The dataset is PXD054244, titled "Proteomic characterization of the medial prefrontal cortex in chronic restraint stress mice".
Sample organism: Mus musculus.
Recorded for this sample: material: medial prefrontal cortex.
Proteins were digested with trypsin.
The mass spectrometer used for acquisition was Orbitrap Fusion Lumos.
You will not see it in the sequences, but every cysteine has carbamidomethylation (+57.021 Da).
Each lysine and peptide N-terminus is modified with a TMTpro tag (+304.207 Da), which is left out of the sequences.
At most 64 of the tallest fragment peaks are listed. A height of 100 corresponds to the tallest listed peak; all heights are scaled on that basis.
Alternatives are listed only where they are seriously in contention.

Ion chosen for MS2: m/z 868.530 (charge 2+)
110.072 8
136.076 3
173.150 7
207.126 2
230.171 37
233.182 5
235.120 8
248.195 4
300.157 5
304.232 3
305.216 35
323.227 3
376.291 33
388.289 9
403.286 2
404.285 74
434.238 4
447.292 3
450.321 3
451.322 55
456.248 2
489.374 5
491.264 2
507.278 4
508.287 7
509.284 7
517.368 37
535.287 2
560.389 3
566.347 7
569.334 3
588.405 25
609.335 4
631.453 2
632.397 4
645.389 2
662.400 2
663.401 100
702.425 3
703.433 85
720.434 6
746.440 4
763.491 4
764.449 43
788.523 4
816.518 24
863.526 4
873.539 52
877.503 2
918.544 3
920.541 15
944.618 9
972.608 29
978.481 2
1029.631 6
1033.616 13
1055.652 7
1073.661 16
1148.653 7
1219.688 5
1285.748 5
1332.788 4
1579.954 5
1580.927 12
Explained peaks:
- y1 +K, 451.322
- y2 +D, 566.347
- y3 +P, 663.401
- y4 +T, 764.449
- y5 +V, 863.526
- y6 +G, 920.541
- y7 +L, 1033.616
- y8 +D, 1148.653
- y9 +A, 1219.688
- b1 +V, 404.285
- b2 +L, 517.368
- b3 +A, 588.405
- b4 +D, 703.433
- b5 +L, 816.518
- b6 +G, 873.539
- b7 +V, 972.608
- b8 +T, 1073.661
- b10 +PD, 1285.748
- y3-H2O, 645.389
- y4-H2O, 746.440
- b8-H2O, 1055.652
- a1, 376.291
- a2, 489.374
- a5, 788.523
- a7, 944.618
- int LAD, 300.157
- whole tag, 305.216
Putative peptide: VLADLGVTPDK
Conf.: almost certain
Competing matches: n/a
Modified residues: only the fixed ones | Molecular formula: C66[13C]14H136N14[15N]4O23 | Calculated mass: 1735.0377 Da | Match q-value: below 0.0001 | Observed mass: 1735.045 Da | Residues the ladder does not order: none